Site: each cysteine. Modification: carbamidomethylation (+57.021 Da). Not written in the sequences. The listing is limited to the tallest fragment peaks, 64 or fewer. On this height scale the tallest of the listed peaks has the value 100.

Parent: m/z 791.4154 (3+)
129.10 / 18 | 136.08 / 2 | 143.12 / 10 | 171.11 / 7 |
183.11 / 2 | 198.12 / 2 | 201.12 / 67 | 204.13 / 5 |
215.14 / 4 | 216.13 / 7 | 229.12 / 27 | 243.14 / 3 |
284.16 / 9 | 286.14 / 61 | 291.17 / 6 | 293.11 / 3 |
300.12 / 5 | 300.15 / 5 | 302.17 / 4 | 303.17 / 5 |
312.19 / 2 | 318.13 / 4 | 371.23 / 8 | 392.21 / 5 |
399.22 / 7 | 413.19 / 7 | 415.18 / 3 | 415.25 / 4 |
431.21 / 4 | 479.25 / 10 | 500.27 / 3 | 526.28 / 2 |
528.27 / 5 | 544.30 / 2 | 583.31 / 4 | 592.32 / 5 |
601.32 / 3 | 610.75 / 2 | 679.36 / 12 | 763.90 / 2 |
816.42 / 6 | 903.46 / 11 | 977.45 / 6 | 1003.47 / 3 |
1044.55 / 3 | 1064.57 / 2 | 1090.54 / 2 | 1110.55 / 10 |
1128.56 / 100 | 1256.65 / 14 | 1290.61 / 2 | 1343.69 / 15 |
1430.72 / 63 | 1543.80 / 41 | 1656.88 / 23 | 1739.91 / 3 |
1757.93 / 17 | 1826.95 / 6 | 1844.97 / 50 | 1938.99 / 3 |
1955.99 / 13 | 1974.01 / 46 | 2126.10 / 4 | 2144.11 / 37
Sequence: DLGLESTLISSKPQSHSLSTSGK, probability 0.99
Modified residues: none
Formula: C100H170N28O38
Mass error: +0.5 ppm
Matched intensity: 93%
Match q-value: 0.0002
Neutral mass: 2371.224 Da
Residues the ladder does not order: D1-L2, P13-Q14, G22-K23
Interpreted peaks:
129.10 y1-H2O
143.12 LG-CO internal
171.11 LG internal
198.12 SK-H2O internal
201.12 a2
204.13 y2
215.14 TL internal
216.13 SK internal
229.12 b2
243.14 LE internal
284.16 STL-H2O internal
286.14 b3
291.17 y3
300.12 EST-H2O internal
300.15 GLE internal
302.17 STL internal
303.17 SSK internal
318.13 EST internal
371.23 a4
392.21 y4
399.22 b4
415.25 STLI internal
431.21 LEST internal
479.25 y5
500.27 a5
528.27 b5
592.32 y6
679.36 y7
763.90 y15-NH3^2
816.42 y8
903.46 y9
1110.55 y11-H2O
1128.56 y11
1256.65 y12
1343.69 y13
1430.72 y14
1543.80 y15
1656.88 y16
1739.91 y17-H2O
1757.93 y17
1826.95 y18-H2O
1844.97 y18
1955.99 y19-H2O
1974.01 y19
2126.10 y21-H2O
2144.11 y21

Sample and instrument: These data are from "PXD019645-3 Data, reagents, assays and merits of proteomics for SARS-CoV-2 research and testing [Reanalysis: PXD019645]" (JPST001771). Experimental condition: material: cells. Enzyme used for proteolysis: trypsin. For these measurements the instrument was Orbitrap Fusion Lumos.